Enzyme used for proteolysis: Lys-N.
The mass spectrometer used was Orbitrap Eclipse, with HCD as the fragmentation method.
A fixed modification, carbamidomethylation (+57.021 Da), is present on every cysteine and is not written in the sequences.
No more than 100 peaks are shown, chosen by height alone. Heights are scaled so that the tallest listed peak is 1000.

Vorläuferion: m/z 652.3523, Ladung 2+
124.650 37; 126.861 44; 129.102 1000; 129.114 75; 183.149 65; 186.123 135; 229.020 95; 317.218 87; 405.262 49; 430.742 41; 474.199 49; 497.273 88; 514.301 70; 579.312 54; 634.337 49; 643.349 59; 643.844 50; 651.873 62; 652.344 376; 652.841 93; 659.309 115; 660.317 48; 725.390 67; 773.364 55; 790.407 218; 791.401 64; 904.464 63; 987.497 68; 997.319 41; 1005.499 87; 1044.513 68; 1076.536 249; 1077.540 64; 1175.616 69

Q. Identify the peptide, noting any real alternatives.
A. {"KVATNPNFDGKL": "almost certain"}

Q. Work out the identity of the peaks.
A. 1076.54 is y10, 790.41 is y7, 186.12 is GK internal, 497.27 is b5-NH3, 317.22 is y3, 1005.50 is y9, 514.30 is b5, 1175.62 is y11, 987.50 is b9, 1044.51 is b10, 725.39 is b7, 1077.54 is y10 iso1, 904.46 is y8, 643.35 is precursor-H2O²⁺, 579.31 is y5, 474.20 is PNFD internal

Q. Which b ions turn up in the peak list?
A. b5, b7, b9 and b10.

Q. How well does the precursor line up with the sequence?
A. Error in ppm: -2.4 (calculated m/z 652.3539).

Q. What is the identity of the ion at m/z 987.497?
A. The annotation at m/z 987.497 is b9, which stands for the first 9 residues (KVATNPNFD), charge 1+.

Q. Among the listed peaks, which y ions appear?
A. y3, y5, y7, y8, y9, y10 and y11.